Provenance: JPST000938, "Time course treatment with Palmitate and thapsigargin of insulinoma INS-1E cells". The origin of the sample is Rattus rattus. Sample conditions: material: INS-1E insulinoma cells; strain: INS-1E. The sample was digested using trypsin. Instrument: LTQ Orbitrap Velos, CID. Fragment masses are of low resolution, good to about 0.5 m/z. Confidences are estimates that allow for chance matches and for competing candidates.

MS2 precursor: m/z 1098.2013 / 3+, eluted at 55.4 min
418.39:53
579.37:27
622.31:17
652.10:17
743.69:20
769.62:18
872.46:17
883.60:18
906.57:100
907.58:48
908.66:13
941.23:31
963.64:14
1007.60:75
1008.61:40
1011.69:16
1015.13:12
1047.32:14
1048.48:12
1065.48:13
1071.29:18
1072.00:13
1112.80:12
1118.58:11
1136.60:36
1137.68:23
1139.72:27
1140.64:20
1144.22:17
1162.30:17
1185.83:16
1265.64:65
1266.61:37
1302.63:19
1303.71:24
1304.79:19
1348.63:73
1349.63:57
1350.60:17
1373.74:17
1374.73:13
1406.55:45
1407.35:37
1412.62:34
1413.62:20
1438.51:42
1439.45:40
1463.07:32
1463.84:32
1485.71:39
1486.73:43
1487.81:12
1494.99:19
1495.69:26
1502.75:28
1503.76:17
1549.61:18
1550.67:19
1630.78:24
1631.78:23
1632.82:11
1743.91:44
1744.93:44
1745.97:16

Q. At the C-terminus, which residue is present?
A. Arginine, written R.

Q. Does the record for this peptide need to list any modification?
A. Yes. The peptide carries the following: an iTRAQ 8-plex tag on the N-terminus and oxidation on M14.

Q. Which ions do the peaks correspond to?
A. y4 at 579.37 | y7 at 906.57 | y8 at 1007.60 | y9 at 1136.60 | y10 at 1265.64 | y11 at 1412.62 | y12 at 1549.61 | y23^2 at 1438.51 | b1 at 418.39 | b3 at 622.31 | b4 at 769.62 | b5 at 883.60 | b6 at 1011.69 | b7 at 1139.72 | b8 at 1302.63 | b8^2 at 652.10 | b9 at 1373.74 | b10 at 1502.75 | b11 at 1630.78 | b12 at 1743.91 | b12^2 at 872.46 | b13^2 at 941.23 | b22^2 at 1495.69 | y9-H2O at 1118.58 | b20-H2O^2 at 1348.63 | b22-H2O^2 at 1486.73 | y7+i at 907.58 | y8+i at 1008.61 | y9+i at 1137.68 | b7+i at 1140.64 | y10+i at 1266.61 | b9+i at 1374.73 | y11+i at 1413.62 | b10+i at 1503.76 | b11+i at 1631.78 | b12+i at 1744.93

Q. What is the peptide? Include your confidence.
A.
  (+304.21)-IGFFNQQYAEQLHM(+15.99)EETPTEYLQR: 99%

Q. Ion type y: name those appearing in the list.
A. y4, y7, y8, y9, y10, y11, y12 and y23.

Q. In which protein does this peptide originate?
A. ATP-binding cassette sub-family F member 1 (Abcf1, Q6MG08, Rattus norvegicus), residues 684 to 707; number of other genes with the same peptide: 1.